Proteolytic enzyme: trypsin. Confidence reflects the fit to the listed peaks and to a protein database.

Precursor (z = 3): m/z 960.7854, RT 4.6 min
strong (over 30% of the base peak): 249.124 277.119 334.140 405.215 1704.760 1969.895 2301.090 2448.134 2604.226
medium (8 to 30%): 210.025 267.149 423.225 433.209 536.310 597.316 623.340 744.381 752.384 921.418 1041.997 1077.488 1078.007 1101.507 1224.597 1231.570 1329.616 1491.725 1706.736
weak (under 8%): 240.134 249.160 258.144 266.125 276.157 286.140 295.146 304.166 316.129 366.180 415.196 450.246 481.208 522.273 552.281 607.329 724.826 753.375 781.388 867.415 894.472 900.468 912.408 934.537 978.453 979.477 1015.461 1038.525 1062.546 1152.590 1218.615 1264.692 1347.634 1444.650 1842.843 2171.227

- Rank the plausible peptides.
  FEGVFFAIGAHPYDVESFDESLFEK
Estimated probability: 99%

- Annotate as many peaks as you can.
  a2 249.124; y2-H2O 258.144; internal GAH 266.125; internal FF-CO 267.149; y2 276.157; b2 277.119; internal EGV 286.140; internal FF 295.146; internal GVF 304.166; b3-H2O 316.129; b3 334.140; internal FFA 366.180; y3-H2O 405.215; b4-H2O 415.196; y3 423.225; b4 433.209; y4 536.310; y5 623.340; y6 752.384; y7 867.415; y15-H2O++ 912.408; y15++ 921.418; y18++ 1041.997; y19++ 1077.488; y9 1101.507; y21++ 1224.597; y11 1329.616; y12 1444.650; y14 1704.760; y17 1969.895; y20 2301.090; y21 2448.134; y23 2604.226

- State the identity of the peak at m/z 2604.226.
  The signal at m/z 2604.226 corresponds to y23, namely the last 23 residues (GVFFAIGAHPYDVESFDESLFEK), charge 1+.

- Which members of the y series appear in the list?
  y2, y3, y4, y5, y6, y7, y9, y11, y12, y14, y15, y17, y18, y19, y20, y21 and y23.